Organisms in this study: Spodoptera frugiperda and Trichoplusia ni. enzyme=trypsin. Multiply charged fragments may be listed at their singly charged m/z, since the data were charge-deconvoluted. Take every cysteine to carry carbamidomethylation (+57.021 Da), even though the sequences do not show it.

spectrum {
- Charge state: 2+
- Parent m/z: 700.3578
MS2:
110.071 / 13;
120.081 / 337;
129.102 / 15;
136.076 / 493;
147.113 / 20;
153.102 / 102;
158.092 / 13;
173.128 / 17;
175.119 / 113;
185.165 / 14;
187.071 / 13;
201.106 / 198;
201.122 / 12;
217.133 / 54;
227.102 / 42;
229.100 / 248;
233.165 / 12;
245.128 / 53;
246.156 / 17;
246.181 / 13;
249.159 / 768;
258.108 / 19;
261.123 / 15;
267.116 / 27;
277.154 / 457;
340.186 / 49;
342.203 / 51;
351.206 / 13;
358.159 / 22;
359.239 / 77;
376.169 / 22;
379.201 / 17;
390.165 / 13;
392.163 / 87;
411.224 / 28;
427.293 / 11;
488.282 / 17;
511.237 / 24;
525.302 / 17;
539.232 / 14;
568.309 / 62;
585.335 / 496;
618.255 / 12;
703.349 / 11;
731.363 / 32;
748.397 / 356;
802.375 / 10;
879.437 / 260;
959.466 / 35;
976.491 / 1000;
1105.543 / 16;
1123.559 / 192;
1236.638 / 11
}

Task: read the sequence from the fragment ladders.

The precursor ion (m/z 700.3578, charge 2+) has a neutral mass of 1398.701 Da.

Starting from water plus a proton (19.018), the y series reads from the C-terminus:
y1 175.119: +156.101 = R
y2 246.156: +71.037 = A
y3 359.239: +113.083 = L/I
y4 488.282: +129.043 = E
y5 585.335: +97.053 = P
y6 748.397: +163.062 = Y
y7 879.437: +131.040 = M
y8 976.491: +97.054 = P
y9 1123.559: +147.068 = F
y10 1236.638: +113.079 = L/I
Subtract the last y ion from the whole peptide (MH+): 163.07 = Y

YLFPMYPELAR is the matched peptide, and its calculated mass is 1398.701 Da. The steps do not tell L from I, so the letters chosen there are not shown by the ladders.

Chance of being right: 99%
Explained peaks: 120.08 [imm F] | 136.08 [imm Y] | 158.09 [y1-NH3] | 175.12 [y1] | 201.11 [internal PM-CO] | 217.13 [internal FP-CO] | 227.10 [internal PE] | 229.10 [internal PM] | 245.13 [internal FP] | 246.16 [y2] | 249.16 [a2] | 261.12 [internal YP] | 277.15 [b2] | 340.19 [internal PEL] | 359.24 [y3] | 376.17 [internal FPM] | 390.17 [internal YPE] | 392.16 [internal PMY] | 411.22 [internal PELA] | 488.28 [y4] | 539.23 [internal FPMY] | 568.31 [y5-NH3] | 585.34 [y5] | 618.26 [internal PMYPE] | 748.40 [y6] | 879.44 [y7] | 959.47 [y8-NH3] | 976.49 [y8] | 1105.54 [y9-H2O] | 1123.56 [y9] | 1236.64 [y10]